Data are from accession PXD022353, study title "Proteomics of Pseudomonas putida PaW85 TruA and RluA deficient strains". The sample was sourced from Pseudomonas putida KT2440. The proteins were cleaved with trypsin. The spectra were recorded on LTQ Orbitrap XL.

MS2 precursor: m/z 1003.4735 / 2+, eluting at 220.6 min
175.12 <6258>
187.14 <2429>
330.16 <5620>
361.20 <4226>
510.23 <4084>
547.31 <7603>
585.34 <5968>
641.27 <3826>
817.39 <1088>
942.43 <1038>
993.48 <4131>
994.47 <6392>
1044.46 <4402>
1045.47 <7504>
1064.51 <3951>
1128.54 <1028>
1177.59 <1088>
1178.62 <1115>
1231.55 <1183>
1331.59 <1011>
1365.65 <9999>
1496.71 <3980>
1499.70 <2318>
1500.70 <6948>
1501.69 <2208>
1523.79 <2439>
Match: VTGDHMGMLATVMN(deam)GLAMR
Reliability: fairly high, 90%
Other possibilities: none found
Elemental formula: C82H140N24O26S4
Calculated monoisotopic mass: 2004.9253 Da
Explained intensity: 52%
Protein match: Uridylate kinase (pyrH, Q88MH8)
Precursor neutral mass: 2004.932 Da
Matched peaks:
1365.65  y13
547.31  y5
994.47  prec-H2O 2+
175.12  y1
993.48  y9
510.23  b5
1496.71  y14
1064.51  y10
641.27  b6
817.39  y15 2+
1177.59  y11
942.43  b9